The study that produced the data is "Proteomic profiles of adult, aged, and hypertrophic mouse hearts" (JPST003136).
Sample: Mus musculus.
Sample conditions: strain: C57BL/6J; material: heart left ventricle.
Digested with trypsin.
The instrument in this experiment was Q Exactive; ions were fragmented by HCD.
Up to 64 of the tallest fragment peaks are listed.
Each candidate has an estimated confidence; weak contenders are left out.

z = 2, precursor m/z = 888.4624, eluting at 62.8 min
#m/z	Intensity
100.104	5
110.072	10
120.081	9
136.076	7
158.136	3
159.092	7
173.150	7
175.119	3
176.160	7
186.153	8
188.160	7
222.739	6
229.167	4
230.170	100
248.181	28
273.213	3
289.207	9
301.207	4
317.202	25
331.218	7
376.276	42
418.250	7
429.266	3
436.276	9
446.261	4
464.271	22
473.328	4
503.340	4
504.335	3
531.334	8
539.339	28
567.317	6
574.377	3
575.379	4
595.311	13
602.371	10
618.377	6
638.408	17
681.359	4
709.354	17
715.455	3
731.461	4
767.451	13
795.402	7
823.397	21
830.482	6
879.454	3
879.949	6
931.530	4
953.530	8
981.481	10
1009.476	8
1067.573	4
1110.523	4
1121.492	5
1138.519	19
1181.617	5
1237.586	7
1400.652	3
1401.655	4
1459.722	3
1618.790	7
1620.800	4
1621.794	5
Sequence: [TMT6plex]-SFMNNWEVYK[TMT6plex]
How sure: 0.99
Modifications: a TMT 6/10/11-plex tag on the N-terminus and a TMT 6/10/11-plex tag on K10 | Error: -0.9 ppm | Share of listed intensity explained: 70% | Neutral mass: 1774.910 Da
Peak labels:
- Imm-F, 120.081
- Imm-Y, 136.076
- Imm-W, 159.092
- whole tag, 230.170
- a1, 289.207
- b1, 317.202
- y1, 376.276
- a2, 436.276
- b2-H2O, 446.261
- b2, 464.271
- y2, 539.339
- a3, 567.317
- b3, 595.311
- y3, 638.408
- a4, 681.359
- b4, 709.354
- y4, 767.451
- a5, 795.402
- b5, 823.397
- precursor-H2O++, 879.454
- precursor-NH3++, 879.949
- y5, 953.530
- a6, 981.481
- b6, 1009.476
- y6, 1067.573
- a7, 1110.523
- b7-NH3, 1121.492
- b7, 1138.519
- y7, 1181.617
- b8, 1237.586
- b9, 1400.652
- b9 isotope, 1401.655
- y9, 1459.722